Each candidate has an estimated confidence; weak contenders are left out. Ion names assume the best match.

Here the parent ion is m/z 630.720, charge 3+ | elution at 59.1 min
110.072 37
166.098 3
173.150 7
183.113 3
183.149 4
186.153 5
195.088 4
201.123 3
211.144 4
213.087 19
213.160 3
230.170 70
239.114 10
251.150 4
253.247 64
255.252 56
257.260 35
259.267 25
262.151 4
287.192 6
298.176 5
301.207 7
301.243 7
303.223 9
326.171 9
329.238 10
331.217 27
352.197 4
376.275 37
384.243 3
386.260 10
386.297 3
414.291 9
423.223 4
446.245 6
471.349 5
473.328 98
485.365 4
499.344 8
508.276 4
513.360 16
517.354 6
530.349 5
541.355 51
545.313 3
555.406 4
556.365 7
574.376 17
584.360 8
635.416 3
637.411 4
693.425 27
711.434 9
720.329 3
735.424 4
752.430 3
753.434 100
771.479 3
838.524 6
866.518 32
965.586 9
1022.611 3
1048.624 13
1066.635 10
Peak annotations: 376.275 y1 | 473.328 y2 | 574.376 y3 | 711.434 y4 | 331.217 b1 | 541.355 b3 | 753.434 b5 | 866.518 b6 | 965.586 b7 | 1066.635 b8 | 556.365 y3-H2O | 693.425 y4-H2O | 735.424 b5-H2O | 1048.624 b8-H2O | 303.223 a1 | 513.360 a3 | 838.524 a6 | 183.113 internal VT-H2O | 183.149 internal PL-CO | 201.123 internal VT | 211.144 internal PL | 213.087 internal PD | 213.160 internal IV | 239.114 internal HT | 251.150 internal IH | 326.171 internal LPD | 352.197 internal TIH | 423.223 internal PLPD | 110.072 immonium H | 230.170 whole tag
First choice: [TMT6plex]-TPLPDIVTIHTPK[TMT6plex]
ID confidence: confident, 99%
Modifications: a TMT 6/10/11-plex tag on the N-terminus and a TMT 6/10/11-plex tag on K13 | Elemental formula: C82[13C]8H150N18[15N]2O23 | Monoisotopic mass: 1889.1392 Da | Matched intensity: 66% | Cleavages seen: 10 of 12 | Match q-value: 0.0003 | Order not shown by the fragments: P2-L3, P4-D5

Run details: This sample is of Lathyrus oleraceus subsp. oleraceus origin. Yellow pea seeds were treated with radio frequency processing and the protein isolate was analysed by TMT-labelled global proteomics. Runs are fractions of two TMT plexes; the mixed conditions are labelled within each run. Sample conditions: material: seed protein isolate. Digest: trypsin. The instrument was Q Exactive.